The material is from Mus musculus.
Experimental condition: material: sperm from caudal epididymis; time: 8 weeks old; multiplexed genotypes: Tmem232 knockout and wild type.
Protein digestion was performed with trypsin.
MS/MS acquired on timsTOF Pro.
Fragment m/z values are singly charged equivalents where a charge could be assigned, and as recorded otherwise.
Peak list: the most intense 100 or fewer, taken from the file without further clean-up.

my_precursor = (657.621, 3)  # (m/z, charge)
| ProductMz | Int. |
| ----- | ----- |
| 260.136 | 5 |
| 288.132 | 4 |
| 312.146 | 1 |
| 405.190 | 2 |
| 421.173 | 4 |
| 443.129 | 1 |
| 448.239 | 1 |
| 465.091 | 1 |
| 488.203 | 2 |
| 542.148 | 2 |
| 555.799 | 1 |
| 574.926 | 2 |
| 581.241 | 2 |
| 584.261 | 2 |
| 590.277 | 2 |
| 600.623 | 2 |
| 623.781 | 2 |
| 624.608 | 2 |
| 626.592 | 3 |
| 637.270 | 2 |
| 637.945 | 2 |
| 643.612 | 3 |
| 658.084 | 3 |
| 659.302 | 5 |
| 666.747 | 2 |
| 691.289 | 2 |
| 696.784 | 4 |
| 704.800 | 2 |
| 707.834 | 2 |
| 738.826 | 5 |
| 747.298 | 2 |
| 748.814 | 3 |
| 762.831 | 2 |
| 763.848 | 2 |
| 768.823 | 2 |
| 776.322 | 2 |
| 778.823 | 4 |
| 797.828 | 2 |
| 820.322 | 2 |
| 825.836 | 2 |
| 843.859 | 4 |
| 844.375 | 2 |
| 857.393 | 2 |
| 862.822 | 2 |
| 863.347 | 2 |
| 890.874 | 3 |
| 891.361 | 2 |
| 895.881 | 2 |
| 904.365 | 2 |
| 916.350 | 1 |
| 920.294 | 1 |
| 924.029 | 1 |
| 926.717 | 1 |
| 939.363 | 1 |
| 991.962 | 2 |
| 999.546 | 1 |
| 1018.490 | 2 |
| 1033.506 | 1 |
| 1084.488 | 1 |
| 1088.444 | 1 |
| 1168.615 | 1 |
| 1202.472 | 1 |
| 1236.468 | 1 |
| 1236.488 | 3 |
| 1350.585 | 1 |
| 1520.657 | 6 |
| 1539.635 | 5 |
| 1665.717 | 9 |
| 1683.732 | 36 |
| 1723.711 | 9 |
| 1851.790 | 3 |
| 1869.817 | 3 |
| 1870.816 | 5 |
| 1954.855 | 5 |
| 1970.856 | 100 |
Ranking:
  TWYANEIHNLQDAETK with a calcium ion in place of two protons (+37.947 Da); the site is not settled (90%)
Identified fragments: 260.14 a2, 288.13 b2, 448.24 y4, 659.30 y11-H2O++, 704.80 b11++, 797.83 b13++, 904.37 b15-NH3++, 916.35 b7, 1168.62 y10, 1520.66 y13, 1665.72 y14-H2O, 1683.73 y14, 1723.71 b14, 1851.79 y15-H2O, 1869.82 y15, 1870.82 y15 13C, 1970.86 parent